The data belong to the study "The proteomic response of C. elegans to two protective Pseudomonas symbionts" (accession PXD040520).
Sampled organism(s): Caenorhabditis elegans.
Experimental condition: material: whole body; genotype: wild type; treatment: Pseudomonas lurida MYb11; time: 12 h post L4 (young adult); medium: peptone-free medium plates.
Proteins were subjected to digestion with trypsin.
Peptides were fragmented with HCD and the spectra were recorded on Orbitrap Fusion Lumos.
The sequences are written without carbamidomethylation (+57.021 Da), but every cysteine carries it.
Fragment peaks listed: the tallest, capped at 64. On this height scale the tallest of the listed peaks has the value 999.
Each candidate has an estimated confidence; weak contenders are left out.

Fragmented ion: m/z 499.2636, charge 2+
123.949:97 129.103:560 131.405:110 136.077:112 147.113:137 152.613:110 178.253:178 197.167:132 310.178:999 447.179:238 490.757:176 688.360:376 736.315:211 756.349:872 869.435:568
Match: KLTETDYK
Match confidence: 99%
Molecular formula: C44H72N10O16 | Calculated monoisotopic mass: 996.5128 Da | Cleavages seen: 4 of 7 | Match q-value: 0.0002 | Protein match: Transmembrane 9 superfamily member (CELE_Y41D4A.4, U4PRX8) | Organism: Caenorhabditis elegans | Residues the ladder does not order: T3-D6
Peak labels:
123.949 97 unknown
129.103 560 y1-H2O
131.405 110 unknown
136.077 112 immonium Y
147.113 137 y1
152.613 110 unknown
178.253 178 unknown
197.167 132 unknown
310.178 999 y2
447.179 238 TETD internal
490.757 176 precursor-NH3++
688.360 376 b6
736.315 211 unknown
756.349 872 y6
869.435 568 y7